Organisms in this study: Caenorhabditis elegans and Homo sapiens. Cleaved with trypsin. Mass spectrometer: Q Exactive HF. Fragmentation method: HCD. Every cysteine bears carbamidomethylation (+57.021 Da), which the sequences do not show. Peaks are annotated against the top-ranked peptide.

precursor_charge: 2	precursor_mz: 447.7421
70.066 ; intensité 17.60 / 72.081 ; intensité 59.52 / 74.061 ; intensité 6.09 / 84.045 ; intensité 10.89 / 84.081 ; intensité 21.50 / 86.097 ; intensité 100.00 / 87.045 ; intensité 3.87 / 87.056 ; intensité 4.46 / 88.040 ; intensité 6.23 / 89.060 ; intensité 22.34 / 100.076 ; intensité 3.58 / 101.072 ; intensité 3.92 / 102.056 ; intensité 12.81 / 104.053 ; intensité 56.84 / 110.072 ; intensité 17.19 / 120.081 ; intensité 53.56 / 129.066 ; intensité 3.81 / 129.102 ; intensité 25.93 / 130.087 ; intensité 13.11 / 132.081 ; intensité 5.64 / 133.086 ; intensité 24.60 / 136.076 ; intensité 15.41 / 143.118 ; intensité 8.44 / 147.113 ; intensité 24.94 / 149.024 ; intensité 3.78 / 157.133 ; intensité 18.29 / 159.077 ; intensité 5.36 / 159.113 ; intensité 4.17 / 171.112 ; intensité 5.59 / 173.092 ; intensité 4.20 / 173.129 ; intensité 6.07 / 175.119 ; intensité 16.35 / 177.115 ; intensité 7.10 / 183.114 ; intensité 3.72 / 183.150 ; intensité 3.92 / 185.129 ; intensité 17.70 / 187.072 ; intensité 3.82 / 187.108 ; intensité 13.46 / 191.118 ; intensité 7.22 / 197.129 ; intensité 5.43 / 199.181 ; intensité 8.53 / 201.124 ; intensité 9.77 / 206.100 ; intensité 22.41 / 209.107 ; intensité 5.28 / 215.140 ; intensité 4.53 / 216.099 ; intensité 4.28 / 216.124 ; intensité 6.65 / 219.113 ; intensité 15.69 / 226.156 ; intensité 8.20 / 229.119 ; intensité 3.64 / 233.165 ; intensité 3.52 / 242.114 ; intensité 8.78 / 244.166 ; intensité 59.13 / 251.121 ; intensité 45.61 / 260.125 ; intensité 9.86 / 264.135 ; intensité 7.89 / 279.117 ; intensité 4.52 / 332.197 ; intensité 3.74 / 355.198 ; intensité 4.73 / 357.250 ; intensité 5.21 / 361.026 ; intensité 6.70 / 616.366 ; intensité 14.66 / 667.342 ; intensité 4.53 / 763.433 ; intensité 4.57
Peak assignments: 147.113 y(1); 244.166 y(2); 357.250 y(3); 616.366 y(6); 763.433 y(7); 279.117 b(2); 129.102 y(1)-H2O; 130.087 y(1)-NH3; 226.156 y(2)-H2O; 251.121 a(2); 159.077 int(SA); 173.092 int(AT); 197.129 int(TL-H2O); 215.140 int(TL); 242.114 int(SAT-H2O); 260.125 int(SAT); 70.066 immonium P; 74.061 immonium T; 84.081 immonium K-NH3; 86.097 immonium L/I; 104.053 immonium M; 120.081 immonium F
Likeliest peptide: MFSATLPK
Match probability: 98%
Could also be: -
Modified residues: none
Theoretical neutral mass: 893.4681 Da
Matched intensity: 54%
Protein's organism: Caenorhabditis elegans
Cleavage: one end was not made by the enzyme
Order not shown by the fragments: S3-T5